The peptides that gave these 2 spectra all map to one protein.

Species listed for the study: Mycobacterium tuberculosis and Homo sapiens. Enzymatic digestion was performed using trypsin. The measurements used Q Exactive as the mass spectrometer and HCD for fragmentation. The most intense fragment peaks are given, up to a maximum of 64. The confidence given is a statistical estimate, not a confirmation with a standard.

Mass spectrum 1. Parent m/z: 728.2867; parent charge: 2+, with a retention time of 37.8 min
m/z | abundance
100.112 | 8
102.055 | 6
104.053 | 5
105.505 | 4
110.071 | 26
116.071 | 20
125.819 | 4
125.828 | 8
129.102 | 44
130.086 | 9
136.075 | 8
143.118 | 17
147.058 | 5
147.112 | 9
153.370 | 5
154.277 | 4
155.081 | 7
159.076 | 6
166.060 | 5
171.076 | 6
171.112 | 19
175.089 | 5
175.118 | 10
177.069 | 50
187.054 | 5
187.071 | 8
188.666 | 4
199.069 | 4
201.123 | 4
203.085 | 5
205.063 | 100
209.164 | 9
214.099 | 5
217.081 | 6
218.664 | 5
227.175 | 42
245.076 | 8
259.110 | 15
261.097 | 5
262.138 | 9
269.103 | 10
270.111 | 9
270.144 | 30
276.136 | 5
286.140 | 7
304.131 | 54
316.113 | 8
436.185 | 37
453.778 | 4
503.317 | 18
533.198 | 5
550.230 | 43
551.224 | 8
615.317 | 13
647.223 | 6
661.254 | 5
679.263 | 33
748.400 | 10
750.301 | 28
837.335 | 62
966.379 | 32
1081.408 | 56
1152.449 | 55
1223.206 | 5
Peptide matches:
#1 TCVADESAENC[Propionamide]DK (90%)
Peak annotations: imm. E (102.055), y1-H2O (129.102), y1-NH3 (130.086), internal VA-CO (143.118), y1 (147.112), internal SA (159.076), internal VA (171.112), internal CV-CO (175.089), a2 (177.069), b2-H2O (187.054), internal AD (187.071), internal ES-H2O (199.069), internal CV (203.085), b2 (205.063), internal ES (217.081), internal DE (245.076), y2 (262.138), a3 (276.136), internal VAD (286.140), b3 (304.131), internal ADE (316.113), y3 (436.185), y4-NH3 (533.198), y4 (550.230), y5-H2O (661.254), y5 (679.263), y6 (750.301), y7 (837.335), y8 (966.379), y9 (1081.408), y10 (1152.449)

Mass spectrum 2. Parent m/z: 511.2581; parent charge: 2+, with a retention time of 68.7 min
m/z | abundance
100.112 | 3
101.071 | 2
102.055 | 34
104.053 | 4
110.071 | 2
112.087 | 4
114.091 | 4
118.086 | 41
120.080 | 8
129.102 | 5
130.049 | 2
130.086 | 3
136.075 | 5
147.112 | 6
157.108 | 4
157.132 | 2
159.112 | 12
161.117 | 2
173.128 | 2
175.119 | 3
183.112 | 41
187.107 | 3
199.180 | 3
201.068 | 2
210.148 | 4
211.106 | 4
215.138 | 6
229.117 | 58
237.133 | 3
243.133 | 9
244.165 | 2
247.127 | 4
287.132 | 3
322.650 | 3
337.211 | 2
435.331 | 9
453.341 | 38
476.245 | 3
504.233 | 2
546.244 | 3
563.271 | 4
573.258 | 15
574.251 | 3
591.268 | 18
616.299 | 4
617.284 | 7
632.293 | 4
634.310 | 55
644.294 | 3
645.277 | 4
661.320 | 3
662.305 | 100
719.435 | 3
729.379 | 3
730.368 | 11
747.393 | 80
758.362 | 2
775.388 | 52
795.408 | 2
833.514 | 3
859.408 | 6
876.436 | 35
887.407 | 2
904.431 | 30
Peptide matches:
#1 RPCFSALEV (99%)
Peak annotations: imm. E (102.055), imm. R-NH3 (112.087), y1 (118.086), imm. F (120.080), internal PC (201.068), internal LE-CO (215.138), y2-H2O (229.117), b2-NH3 (237.133), internal LE (243.133), y2 (247.127), b5-H2O²⁺ (287.132), b6-H2O²⁺ (322.650), a4 (476.245), b4 (504.233), a5 (563.271), b5-H2O (573.258), b5 (591.268), a6 (634.310), b6-H2O (644.294), b6-NH3 (645.277), b6 (662.305), a7 (747.393), b7-NH3 (758.362), b7 (775.388), a8 (876.436), b8-NH3 (887.407), b8 (904.431)

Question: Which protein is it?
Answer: Albumin (ALB, P02768, Homo sapiens).

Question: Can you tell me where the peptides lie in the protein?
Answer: TCVADESAENCDK (76-88), RPCFSALEV (509-517).

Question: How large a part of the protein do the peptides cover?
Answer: Residue count: 22 covered of 609 total (4%).